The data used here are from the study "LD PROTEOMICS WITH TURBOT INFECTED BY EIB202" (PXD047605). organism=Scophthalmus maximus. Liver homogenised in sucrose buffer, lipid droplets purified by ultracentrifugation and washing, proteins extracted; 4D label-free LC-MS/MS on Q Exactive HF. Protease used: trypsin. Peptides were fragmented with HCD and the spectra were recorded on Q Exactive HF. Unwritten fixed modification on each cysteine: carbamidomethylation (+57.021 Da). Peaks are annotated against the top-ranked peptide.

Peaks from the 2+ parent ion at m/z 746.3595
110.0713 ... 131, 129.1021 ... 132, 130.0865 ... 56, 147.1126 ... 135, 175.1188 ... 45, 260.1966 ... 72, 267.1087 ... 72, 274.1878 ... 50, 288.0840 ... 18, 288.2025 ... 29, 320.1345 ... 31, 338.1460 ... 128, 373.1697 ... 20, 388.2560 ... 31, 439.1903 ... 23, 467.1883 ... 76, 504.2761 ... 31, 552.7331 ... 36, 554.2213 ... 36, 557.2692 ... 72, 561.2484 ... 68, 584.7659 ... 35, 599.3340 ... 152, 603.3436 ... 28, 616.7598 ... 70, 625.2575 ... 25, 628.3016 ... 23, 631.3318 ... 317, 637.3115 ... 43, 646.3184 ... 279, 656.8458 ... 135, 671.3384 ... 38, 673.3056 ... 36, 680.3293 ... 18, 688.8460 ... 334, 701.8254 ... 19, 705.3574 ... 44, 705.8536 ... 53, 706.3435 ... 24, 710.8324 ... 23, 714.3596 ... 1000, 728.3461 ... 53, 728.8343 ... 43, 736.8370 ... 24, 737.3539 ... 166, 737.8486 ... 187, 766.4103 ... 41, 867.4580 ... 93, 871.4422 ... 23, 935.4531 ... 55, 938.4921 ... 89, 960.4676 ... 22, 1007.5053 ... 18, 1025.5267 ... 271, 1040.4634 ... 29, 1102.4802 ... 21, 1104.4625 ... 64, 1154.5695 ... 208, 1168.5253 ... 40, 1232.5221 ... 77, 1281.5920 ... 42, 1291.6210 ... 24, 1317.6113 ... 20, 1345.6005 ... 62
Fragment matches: 175.1188 [y1], 274.1878 [y2], 504.2761 [y4], 603.3436 [y5], 766.4103 [y6], 867.4580 [y7], 938.4921 [y8], 1025.5267 [y9], 1154.5695 [y10], 1291.6210 [y11], 646.3184 [y11^2+], 710.8324 [y12^2+], 338.1460 [b3], 467.1883 [b4], 554.2213 [b5], 625.2575 [b6], 637.3115 [y11-H2O^2+], 320.1345 [b3-H2O], 439.1903 [a4], 737.3539 [precursor-H2O^2+], 737.8486 [precursor-NH3^2+], 110.0713 [H immonium]
Call: AEHESATYVTEVR (0.99)
Modified residues: none
Chemical formula: C63H98N18O24
Mass error: +2.9 ppm
Share of listed intensity explained: 36%
Bonds covered: 11 of 12
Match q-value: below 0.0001
Observed mass: 1490.704 Da
Stretches of unproven order: T10-E11